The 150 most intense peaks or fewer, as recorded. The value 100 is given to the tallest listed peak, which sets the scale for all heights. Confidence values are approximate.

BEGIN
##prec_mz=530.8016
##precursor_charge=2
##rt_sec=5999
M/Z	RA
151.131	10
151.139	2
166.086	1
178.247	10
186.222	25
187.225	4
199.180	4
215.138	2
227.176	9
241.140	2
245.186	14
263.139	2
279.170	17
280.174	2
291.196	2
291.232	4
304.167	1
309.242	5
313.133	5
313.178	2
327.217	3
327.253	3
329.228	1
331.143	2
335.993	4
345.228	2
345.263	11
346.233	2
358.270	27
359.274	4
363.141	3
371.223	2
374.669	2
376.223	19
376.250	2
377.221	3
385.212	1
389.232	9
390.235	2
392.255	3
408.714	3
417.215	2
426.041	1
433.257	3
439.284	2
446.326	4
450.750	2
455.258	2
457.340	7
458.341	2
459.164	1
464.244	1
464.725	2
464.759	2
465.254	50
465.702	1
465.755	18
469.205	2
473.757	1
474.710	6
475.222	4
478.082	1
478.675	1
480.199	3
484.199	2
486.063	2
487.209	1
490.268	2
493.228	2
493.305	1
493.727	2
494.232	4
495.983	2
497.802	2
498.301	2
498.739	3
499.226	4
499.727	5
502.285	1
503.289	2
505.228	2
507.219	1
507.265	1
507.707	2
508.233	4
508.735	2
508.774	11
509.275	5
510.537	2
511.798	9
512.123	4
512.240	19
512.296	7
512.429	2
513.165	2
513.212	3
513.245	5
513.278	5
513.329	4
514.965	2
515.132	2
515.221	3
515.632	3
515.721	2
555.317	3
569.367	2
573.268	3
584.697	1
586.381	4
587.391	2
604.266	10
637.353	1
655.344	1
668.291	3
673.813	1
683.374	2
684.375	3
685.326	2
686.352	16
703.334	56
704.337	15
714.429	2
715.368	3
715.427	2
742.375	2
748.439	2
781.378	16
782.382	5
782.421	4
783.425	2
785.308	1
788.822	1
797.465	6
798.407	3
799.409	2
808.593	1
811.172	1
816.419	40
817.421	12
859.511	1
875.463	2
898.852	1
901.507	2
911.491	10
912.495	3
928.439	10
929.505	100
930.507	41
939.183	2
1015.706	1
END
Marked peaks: 245.186 y2, 358.270 y3, 457.340 y4, 586.381 y5, 715.427 y6, 215.138 b2, 475.222 b4, 604.266 b5, 703.334 b6, 816.419 b7, 929.505 b8, 227.176 y2-H2O, 685.326 b6-H2O, 798.407 b7-H2O, 911.491 b8-H2O, 901.507 a8, 359.274 y3 M+1, 458.341 y4 M+1, 704.337 b6 M+1, 799.409 b7-H2O M+1, 817.421 b7 M+1, 912.495 b8-H2O M+1, 930.507 b8 M+1
Call: TLMEEVLLL (near certain)
Mods: none
Chemical formula: C48H85N9O15S
Calculated monoisotopic mass: 1059.5886 Da
Intensity explained: 41%
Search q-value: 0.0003

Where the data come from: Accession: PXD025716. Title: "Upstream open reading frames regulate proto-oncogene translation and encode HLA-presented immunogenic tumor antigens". Derived from Homo sapiens. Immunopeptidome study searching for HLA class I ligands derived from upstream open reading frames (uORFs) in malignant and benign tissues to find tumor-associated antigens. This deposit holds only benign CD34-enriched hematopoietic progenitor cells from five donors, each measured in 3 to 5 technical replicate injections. Sample details: material: CD34-enriched hematopoietic progenitor cells from mobilized blood; clinical group: benign (no hematological malignancy); extract: HLA class I peptides (W6/32 immunoaffinity); method: nano-LC-MS/MS, Orbitrap Fusion Lumos, CID, positive. Data were acquired on peptides that had not been treated with a protease. Fragmented using CID.